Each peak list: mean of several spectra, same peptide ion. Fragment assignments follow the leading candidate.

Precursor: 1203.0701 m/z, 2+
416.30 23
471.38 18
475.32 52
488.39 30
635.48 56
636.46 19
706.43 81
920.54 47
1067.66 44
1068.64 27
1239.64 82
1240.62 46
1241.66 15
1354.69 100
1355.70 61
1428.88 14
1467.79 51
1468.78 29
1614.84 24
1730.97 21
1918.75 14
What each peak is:
- 475.32: y5
- 635.48: y6
- 706.43: y7
- 920.54: y9
- 1067.66: y10
- 1239.64: y12
- 1354.69: y13
- 1467.79: y14
- 1614.84: y15
- 488.39: b4
- 471.38: b4-17
- 636.46: y6 M+1
- 1068.64: y10 M+1
- 1240.62: y12 M+1
- 1355.70: y13 M+1
Best hit: LQVFSTDFIDGDFVDAC[Carbamidomethyl]AGVTK, 90%
Modified residues: carbamidomethylation on C17
Molecular formula: C107H161N25O36S

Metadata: Biological source: Zea mays. The method of fragmentation was HCD. Fragment masses are of low resolution, good to about 0.5 m/z.